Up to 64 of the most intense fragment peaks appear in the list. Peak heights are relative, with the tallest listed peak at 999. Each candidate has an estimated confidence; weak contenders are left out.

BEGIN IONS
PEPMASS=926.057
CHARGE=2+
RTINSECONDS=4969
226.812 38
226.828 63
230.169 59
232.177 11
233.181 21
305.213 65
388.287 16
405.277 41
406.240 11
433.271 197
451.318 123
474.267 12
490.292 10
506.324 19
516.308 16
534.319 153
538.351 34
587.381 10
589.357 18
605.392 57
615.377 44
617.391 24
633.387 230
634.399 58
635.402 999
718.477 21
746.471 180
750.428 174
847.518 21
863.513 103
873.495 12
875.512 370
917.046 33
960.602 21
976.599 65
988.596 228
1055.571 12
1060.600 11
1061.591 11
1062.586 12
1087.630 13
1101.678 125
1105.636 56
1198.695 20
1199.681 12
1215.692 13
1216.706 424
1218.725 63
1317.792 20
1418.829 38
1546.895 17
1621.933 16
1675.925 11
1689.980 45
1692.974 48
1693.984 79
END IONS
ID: (tmtpro)-QTVLEIIDPSK(tmtpro), probability 99%
Elemental formula: C71[13C]14H145N15[15N]4O25; Intensity explained: 87%; Cleavages seen: 10 of 10; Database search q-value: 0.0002; From protein: Lon protease (lon, Q6MH16); Location: 179-189; Precursor neutral mass: 1850.099 Da; Residues whose order the peaks leave open: none
Peak assignments: 305.213 = whole tag, 405.277 = a1, 433.271 = b1, 451.318 = y1, 506.324 = a2, 516.308 = b2-H2O, 534.319 = b2, 538.351 = y2, 605.392 = a3, 615.377 = b3-H2O, 617.391 = y3-H2O, 633.387 = b3, 635.402 = y3, 718.477 = a4, 746.471 = b4, 750.428 = y4, 847.518 = a5, 863.513 = y5, 875.512 = b5, 917.046 = parent-H2O++, 960.602 = a6, 976.599 = y6, 988.596 = b6, 1087.630 = y7-H2O, 1101.678 = b7, 1105.636 = y7, 1198.695 = b8-H2O, 1199.681 = b8-NH3, 1216.706 = b8, 1218.725 = y8, 1317.792 = y9, 1418.829 = y10

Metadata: Source species: Bdellovibrio bacteriovorus HD100. Conditions of this sample: strain: HD100 and K-12 MG1655; material: cell pellet; genotype: wild type; medium: Ca/HEPES buffer. Cleaved with trypsin. Analysis was carried out on Orbitrap Fusion Lumos.